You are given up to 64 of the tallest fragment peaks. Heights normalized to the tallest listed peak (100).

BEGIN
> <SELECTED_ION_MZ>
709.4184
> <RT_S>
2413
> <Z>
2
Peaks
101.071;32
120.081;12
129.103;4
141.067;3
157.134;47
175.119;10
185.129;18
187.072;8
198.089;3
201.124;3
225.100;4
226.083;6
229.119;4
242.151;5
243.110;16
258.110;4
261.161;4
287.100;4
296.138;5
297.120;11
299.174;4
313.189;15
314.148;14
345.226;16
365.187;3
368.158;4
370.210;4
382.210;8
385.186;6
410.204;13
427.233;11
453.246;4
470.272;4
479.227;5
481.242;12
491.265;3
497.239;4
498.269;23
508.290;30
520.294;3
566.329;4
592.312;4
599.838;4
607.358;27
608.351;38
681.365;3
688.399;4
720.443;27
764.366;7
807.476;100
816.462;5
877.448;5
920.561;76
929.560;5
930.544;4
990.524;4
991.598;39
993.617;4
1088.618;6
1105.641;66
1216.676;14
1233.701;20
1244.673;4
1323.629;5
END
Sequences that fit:
1) AIQNALSLVYGLR | 99%
Modifications: none
Calculated mass: 1416.8089 Da
Mass error: +9.4 ppm
Explained intensity: 80%
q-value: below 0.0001
Species: Nitratidesulfovibrio vulgaris
Identified fragments:
175.119 → y1
345.226 → y3
508.290 → y4
607.358 → y5
720.443 → y6
807.476 → y7
920.561 → y8
991.598 → y9
1105.641 → y10
1233.701 → y11
185.129 → b2
313.189 → b3
427.233 → b4
498.269 → b5
491.265 → y4-NH3
1088.618 → y10-NH3
1216.676 → y11-NH3
608.351 → y11-H2O++
410.204 → b4-NH3
481.242 → b5-NH3
681.365 → b7-NH3
157.134 → a2
470.272 → a5
201.124 → int(LS)
242.151 → int(IQ)
243.110 → int(QN)
299.174 → int(NAL)
314.148 → int(QNA)
101.071 → imm Q

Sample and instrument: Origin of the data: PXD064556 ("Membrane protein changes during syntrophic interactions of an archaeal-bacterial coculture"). Organisms in this study: Nitratidesulfovibrio vulgaris str. Hildenborough and Methanococcus maripaludis S2. Conditions of this sample: material: whole cells; medium: CCMA medium, anaerobic, 37 °C; time: stationary phase. The sample was digested using trypsin. Acquisition: HCD on Orbitrap Exploris 480.